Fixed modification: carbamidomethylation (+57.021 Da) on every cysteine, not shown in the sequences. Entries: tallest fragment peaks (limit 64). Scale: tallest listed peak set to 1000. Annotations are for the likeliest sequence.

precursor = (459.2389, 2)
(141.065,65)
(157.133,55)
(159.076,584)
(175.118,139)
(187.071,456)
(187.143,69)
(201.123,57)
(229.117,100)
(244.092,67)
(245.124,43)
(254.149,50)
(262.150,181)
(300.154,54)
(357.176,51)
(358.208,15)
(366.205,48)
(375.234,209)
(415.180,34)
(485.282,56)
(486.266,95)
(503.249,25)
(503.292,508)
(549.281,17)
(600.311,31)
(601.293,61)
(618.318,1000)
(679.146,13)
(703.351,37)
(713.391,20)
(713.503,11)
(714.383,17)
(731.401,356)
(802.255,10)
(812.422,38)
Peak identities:
* 175.118 = y1 +R
* 262.150 = y2 +S
* 375.234 = y3 +I
* 503.292 = y4 +Q
* 618.318 = y5 +D
* 731.401 = y6 +L
* 366.205 = y6++
* 187.071 = b2 +DA
* 300.154 = b3 +L
* 415.180 = b4 +D
* 245.124 = y2-NH3
* 358.208 = y3-NH3
* 485.282 = y4-H2O
* 486.266 = y4-NH3
* 600.311 = y5-H2O
* 601.293 = y5-NH3
* 713.391 = y6-H2O
* 159.076 = a2
* 201.123 = int(IS)
* 229.117 = int(LD)
* 244.092 = int(DQ)
* 357.176 = int(LDQ)
Putative peptide: DALDQISR
ID confidence: confident
Molecular formula: C37H64N12O15; Theoretical neutral mass: 916.4614 Da; Matched intensity: 91%; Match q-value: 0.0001; Taxon: Mycolicibacterium smegmatis; Neutral mass: 916.463 Da

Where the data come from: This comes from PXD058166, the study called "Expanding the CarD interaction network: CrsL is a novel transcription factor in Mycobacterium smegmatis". The sample was obtained from Mycolicibacterium smegmatis. The proteins had been digested by trypsin. The instrument in this experiment was Orbitrap Fusion Lumos; ions were fragmented by HCD.